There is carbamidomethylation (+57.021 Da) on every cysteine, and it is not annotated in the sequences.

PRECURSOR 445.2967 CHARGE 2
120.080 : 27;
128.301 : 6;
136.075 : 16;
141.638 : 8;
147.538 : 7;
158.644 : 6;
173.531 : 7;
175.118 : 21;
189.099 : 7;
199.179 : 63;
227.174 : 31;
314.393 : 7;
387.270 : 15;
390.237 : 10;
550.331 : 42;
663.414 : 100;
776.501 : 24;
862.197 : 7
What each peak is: 175.118 -> y1 +R | 387.270 -> y3 +IV | 550.331 -> y4 +Y | 663.414 -> y5 +L | 776.501 -> y6 +L | 227.174 -> b2 +IL | 199.179 -> a2 | 390.237 -> internal LLY | 136.075 -> Y immonium
Proposed peptide: ILLYIVR - 0.99
Precursor error: -0.9 ppm
Source protein: Abnormal embryogenesis protein 30 (emb-30, P34441)
Residues: 517-523
Neutral mass: 888.579 Da
Residues whose order the peaks leave open: I5-V6

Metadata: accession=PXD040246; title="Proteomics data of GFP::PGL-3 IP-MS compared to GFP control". Origin (species): Caenorhabditis elegans. Conditions of this sample: material: embryos; treatment: heat stress (26 °C); extract: GFP-Trap immunoprecipitation. Digested with trypsin. The fragmentation method was HCD, and the measurements were made on Orbitrap Exploris 480.